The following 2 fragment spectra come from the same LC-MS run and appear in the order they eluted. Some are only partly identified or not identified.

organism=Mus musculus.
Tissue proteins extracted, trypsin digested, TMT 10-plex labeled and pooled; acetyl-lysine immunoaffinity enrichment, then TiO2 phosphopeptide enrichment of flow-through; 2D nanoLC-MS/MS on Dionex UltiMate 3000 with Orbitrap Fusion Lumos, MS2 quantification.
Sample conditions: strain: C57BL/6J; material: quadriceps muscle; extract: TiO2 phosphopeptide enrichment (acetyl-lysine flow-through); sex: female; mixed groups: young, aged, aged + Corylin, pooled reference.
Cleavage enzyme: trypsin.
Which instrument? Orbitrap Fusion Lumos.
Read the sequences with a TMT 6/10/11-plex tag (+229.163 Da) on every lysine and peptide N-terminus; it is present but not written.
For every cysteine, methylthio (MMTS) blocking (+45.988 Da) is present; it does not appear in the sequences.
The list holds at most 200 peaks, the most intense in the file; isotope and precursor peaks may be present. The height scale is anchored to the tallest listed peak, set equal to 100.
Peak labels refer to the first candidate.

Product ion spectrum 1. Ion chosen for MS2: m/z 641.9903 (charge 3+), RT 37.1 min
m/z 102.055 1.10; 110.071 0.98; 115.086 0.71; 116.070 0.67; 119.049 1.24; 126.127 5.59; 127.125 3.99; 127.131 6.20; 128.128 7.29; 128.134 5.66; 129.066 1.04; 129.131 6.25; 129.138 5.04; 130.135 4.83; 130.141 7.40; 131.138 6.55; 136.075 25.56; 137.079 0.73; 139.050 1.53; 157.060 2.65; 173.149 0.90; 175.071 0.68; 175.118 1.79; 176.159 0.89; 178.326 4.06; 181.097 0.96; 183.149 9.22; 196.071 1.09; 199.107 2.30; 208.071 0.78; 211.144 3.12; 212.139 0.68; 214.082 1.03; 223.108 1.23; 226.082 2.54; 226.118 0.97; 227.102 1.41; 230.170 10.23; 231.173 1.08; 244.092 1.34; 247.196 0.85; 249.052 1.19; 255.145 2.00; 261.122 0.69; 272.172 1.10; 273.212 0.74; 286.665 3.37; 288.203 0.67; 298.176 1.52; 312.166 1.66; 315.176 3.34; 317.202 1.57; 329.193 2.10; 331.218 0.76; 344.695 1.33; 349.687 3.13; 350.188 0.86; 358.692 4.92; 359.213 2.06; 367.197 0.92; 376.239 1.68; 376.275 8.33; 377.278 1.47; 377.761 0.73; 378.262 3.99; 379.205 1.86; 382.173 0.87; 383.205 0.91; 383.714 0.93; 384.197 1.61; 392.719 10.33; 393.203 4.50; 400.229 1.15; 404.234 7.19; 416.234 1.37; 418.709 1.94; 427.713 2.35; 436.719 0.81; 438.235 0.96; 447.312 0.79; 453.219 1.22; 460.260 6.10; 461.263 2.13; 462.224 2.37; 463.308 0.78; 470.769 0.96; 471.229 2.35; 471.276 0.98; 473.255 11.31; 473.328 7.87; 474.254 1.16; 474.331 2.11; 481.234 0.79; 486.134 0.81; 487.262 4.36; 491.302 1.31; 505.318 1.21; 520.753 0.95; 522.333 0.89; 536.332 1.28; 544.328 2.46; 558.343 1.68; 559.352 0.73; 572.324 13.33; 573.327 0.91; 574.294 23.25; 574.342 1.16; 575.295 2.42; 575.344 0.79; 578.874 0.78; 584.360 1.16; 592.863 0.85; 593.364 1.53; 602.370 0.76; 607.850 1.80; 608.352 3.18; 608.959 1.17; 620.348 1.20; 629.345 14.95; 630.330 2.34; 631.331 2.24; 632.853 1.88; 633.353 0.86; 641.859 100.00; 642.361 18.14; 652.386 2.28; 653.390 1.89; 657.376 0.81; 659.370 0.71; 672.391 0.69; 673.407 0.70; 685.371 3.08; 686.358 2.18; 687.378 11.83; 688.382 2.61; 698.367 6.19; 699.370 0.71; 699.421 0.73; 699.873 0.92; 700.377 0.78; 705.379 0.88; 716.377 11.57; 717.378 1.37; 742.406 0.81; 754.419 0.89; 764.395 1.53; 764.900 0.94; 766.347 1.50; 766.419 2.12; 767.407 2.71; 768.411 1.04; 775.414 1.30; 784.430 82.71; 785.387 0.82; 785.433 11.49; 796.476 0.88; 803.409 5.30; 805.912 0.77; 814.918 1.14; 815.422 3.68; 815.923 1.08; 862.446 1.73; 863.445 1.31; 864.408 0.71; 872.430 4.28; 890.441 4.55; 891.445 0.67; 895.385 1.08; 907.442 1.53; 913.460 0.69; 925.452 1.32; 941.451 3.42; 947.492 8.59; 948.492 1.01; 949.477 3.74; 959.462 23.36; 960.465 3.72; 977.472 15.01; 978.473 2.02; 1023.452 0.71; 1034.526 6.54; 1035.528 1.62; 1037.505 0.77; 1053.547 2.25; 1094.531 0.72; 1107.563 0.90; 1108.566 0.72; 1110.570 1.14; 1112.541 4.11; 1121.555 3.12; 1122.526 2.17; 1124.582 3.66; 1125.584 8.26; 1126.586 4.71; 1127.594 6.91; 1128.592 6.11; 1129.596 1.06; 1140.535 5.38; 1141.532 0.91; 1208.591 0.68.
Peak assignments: 175.118 (y1+ +R), 272.172 (y2+ +P), 329.193 (y3+ +G), 400.229 (y4+ +A), 487.262 (y5+ +S), 574.294 (y6+ +S), 687.378 (y7+ +I), 784.430 (y8+ +P), 392.719 (y8++), 947.492 (y9+ +Y), 1034.526 (y10+ +S), 1121.555 (y11+ +S), 1208.591 (y12+ +S), 317.202 (b1+ +S), 404.234 (b2+ +S), 473.255 (b3+ +S[-18.0106]), 572.324 (b4+ +V), 629.345 (b5+ +G), 716.377 (b6+ +S), 803.409 (b7+ +S), 890.441 (b8+ +S), 977.472 (b9+ +S), 1140.535 (b10+ +Y), 255.145 (y2-NH3+), 312.166 (y3-NH3+), 383.205 (y4-NH3+), 766.419 (y8-H2O+), 767.407 (y8-NH3+), 383.714 (y8-H2O++), 698.367 (b6-H2O+), 872.430 (b8-H2O+), 959.462 (b9-H2O+), 1122.526 (b10-H2O+), 376.239 (a2+), 544.328 (a4+), 688.382 (a6+), 775.414 (a7+), 862.446 (a8+), 949.477 (a9+), 1112.541 (a10+), 129.066 (internal AG), 139.050 (internal SS[-18.0106]-H2O), 157.060 (internal SS[-18.0106]), 175.071 (internal SS), 183.149 (internal PI-CO), 211.144 (internal PI), 226.118 (internal S[-18.0106]VG), 261.122 (internal YP), 298.176 (internal PIS), 136.075 (imm. Y), 230.170 (intact tag), 126.127 (tag reporter), 127.125 (tag reporter), 127.131 (tag reporter), 128.128 (tag reporter), 128.134 (tag reporter), 129.131 (tag reporter), 129.138 (tag reporter), 130.135 (tag reporter), 130.141 (tag reporter), 131.138 (tag reporter), 137.079 (imm. Y isotope), 231.173 (intact tag isotope), 573.327 (b4+ isotope), 575.295 (y6+ isotope), 699.370 (b6-H2O+ isotope), 717.378 (b6+ isotope), 768.411 (y8-NH3+ isotope), 785.433 (y8+ isotope), 863.445 (a8+ isotope), 891.445 (b8+ isotope), 948.492 (y9+ isotope), 960.465 (b9-H2O+ isotope), 978.473 (b9+ isotope), 1035.528 (y10+ isotope), 1141.532 (b10+ isotope)
Candidate peptides:
* SSS[-18.0106]VGSSSSYPISSAGPR (fairly high)
Bonds covered: 17 of 17

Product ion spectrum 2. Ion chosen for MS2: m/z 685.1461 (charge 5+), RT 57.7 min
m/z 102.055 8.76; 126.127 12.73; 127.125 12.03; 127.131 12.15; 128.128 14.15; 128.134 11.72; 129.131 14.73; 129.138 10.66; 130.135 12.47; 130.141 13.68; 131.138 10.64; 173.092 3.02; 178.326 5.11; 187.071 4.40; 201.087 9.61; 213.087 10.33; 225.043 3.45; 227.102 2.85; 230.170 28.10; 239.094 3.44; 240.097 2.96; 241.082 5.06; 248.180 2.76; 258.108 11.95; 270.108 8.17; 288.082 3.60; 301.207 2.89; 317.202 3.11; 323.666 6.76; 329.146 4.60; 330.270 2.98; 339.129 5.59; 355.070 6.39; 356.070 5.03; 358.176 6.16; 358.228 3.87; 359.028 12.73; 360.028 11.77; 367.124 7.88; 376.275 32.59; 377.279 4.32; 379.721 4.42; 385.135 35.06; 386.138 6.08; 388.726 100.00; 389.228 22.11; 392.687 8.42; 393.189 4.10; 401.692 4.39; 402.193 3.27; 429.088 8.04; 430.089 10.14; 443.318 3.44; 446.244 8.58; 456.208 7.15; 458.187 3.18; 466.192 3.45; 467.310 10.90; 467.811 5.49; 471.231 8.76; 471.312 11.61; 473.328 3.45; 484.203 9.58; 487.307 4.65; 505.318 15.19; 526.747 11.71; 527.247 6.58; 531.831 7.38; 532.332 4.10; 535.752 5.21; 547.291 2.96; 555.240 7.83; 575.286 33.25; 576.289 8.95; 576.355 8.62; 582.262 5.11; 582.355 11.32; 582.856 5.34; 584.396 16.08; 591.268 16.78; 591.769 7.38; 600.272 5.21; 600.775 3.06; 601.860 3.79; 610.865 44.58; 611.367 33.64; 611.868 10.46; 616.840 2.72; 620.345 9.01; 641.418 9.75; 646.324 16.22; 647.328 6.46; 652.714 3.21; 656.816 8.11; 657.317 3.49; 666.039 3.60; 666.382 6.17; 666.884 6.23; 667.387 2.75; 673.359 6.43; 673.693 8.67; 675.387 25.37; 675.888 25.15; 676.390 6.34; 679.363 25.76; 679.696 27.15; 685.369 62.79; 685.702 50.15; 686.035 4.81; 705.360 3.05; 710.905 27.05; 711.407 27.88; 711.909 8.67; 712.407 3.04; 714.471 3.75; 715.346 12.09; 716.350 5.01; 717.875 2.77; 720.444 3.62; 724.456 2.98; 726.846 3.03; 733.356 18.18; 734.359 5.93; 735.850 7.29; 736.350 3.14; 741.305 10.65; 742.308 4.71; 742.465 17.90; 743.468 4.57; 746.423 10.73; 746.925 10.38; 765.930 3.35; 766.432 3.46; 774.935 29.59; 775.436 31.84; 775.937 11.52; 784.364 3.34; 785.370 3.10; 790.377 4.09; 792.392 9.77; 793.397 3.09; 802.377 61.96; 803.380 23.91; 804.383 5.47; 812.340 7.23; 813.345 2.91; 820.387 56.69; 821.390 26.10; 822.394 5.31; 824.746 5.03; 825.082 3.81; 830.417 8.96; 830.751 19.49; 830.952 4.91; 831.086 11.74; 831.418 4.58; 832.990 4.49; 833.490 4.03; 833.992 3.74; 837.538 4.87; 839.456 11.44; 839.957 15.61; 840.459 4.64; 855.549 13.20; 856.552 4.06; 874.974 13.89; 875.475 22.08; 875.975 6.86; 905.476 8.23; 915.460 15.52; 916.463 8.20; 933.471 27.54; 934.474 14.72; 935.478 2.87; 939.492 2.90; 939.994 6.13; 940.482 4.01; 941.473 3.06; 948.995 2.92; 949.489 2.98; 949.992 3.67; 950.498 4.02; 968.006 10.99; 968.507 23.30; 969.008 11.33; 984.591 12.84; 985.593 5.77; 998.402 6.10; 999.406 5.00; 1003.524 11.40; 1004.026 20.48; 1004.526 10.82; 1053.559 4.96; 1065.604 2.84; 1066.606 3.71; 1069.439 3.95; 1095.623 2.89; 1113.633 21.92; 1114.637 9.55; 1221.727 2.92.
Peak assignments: 376.275 (y1+ +K), 505.318 (y2+ +E), 576.355 (y3+ +A), 467.310 (y4++ +K), 531.831 (y5++ +E), 582.355 (y6++ +T), 610.865 (y7++ +G), 675.387 (y8++ +E), 710.905 (y9++ +A), 746.423 (y10++ +A), 774.935 (y11++ +G), 839.456 (y12++ +E), 874.974 (y13++ +A), 939.492 (y14++ +E), 968.006 (y15++ +G), 1003.524 (y16++ +A), 830.417 (y21+++), 317.202 (b1+ +S), 446.244 (b2+ +E), 575.286 (b3+ +E), 646.324 (b4+ +A), 733.356 (b5+ +S), 820.387 (b6+ +S), 933.471 (b7+ +L), 487.307 (y2-H2O+), 601.860 (y7-H2O++), 666.382 (y8-H2O++), 765.930 (y11-H2O++), 715.346 (b5-H2O+), 802.377 (b6-H2O+), 915.460 (b7-H2O+), 547.291 (a3+), 705.360 (a5+), 792.392 (a6+), 905.476 (a7+), 173.092 (internal EA-CO), 187.071 (internal GE), 201.087 (internal EA), 213.087 (internal PN[+0.9840]), 240.097 (internal AGE-H2O), 258.108 (internal AGE), 270.108 (internal PN[+0.9840]G), 288.082 (internal N[+0.9840]GD), 329.146 (internal AGEA), 385.135 (internal PN[+0.9840]GD), 484.203 (internal PN[+0.9840]GDV), 555.240 (internal PN[+0.9840]GDVA), 102.055 (imm. E), 230.170 (intact tag), 126.127 (tag reporter), 127.125 (tag reporter), 127.131 (tag reporter), 128.128 (tag reporter), 128.134 (tag reporter), 129.131 (tag reporter), 129.138 (tag reporter), 130.135 (tag reporter), 130.141 (tag reporter), 131.138 (tag reporter), 377.279 (y1+ isotope), 386.138 (internal PN[+0.9840]GD isotope), 467.811 (y4++ isotope), 532.332 (y5++ isotope), 576.289 (b3+ isotope), 582.856 (y6++ isotope), 611.367 (y7++ isotope), 611.868 (y7++ 2nd isotope), 647.328 (b4+ isotope), 666.884 (y8-H2O++ isotope), 667.387 (y8-H2O++ 2nd isotope), 675.888 (y8++ isotope), 676.390 (y8++ 2nd isotope), 711.407 (y9++ isotope), 711.909 (y9++ 2nd isotope), 712.407 (y9++ 3rd isotope), 716.350 (b5-H2O+ isotope), 734.359 (b5+ isotope), 746.925 (y10++ isotope), 766.432 (y11-H2O++ isotope), 775.436 (y11++ isotope), 775.937 (y11++ 2nd isotope), 793.397 (a6+ isotope), 803.380 (b6-H2O+ isotope), 804.383 (b6-H2O+ 2nd isotope), 821.390 (b6+ isotope), 822.394 (b6+ 2nd isotope), 830.751 (y21+++ isotope), 831.086 (y21+++ 2nd isotope), 831.418 (y21+++ 3rd isotope), 839.957 (y12++ isotope), 840.459 (y12++ 2nd isotope), 875.475 (y13++ isotope), 875.975 (y13++ 2nd isotope), 916.463 (b7-H2O+ isotope), 934.474 (b7+ isotope), 935.478 (b7+ 2nd isotope), 939.994 (y14++ isotope), 968.507 (y15++ isotope), 969.008 (y15++ 2nd isotope), 1004.026 (y16++ isotope), 1004.526 (y16++ 2nd isotope)
Candidate peptides:
* SEEASSLPN[+0.9840]GDVAGEAEGAAEGTEKAEK (medium)
* SEEASSLPNGDVAGEAEGAAEGTEKAEK selected as M+1 (very low)
The extra dalton could be deamidation or an isotope peak.